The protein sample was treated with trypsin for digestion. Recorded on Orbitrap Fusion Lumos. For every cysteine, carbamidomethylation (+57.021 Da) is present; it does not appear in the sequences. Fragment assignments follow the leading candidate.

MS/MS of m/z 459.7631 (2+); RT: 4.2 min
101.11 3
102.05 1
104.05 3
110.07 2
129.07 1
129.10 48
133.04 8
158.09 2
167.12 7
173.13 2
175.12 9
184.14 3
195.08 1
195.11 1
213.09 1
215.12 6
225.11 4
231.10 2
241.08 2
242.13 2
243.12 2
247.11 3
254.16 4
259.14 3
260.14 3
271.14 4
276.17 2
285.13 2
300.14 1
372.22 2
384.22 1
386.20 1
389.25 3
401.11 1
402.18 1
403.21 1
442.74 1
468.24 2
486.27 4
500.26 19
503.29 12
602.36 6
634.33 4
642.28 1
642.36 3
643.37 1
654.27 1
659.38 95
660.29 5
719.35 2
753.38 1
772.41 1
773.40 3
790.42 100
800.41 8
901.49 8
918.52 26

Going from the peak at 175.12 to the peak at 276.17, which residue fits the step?
A residue mass of 101.05, that of threonine (T), matches the observed gap of 101.05.

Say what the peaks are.
175.12 -> y1+, 276.17 -> y2+, 389.25 -> y3+, 503.29 -> y4+, 602.36 -> y5+, 659.38 -> y6+, 790.42 -> y7+, 260.14 -> b2+, 158.09 -> y1-NH3+, 259.14 -> y2-NH3+, 372.22 -> y3-NH3+, 486.27 -> y4-NH3+, 642.36 -> y6-NH3+, 772.41 -> y7-H2O+, 773.40 -> y7-NH3+, 242.13 -> b2-H2O+, 243.12 -> b2-NH3+, 300.14 -> b3-NH3+, 101.11 -> a1+, 918.52 -> p+, 271.14 -> internal-GVN, 384.22 -> internal-GVNL, 402.18 -> internal-MGVN, 104.05 -> imm M

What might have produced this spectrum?
KMGVNLTR (0.99)

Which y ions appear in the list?
y1, y2, y3, y4, y5, y6 and y7.

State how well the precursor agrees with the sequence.
Computed m/z 459.7631, giving 0.0 ppm error.

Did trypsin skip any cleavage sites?
1 skipped, after K1.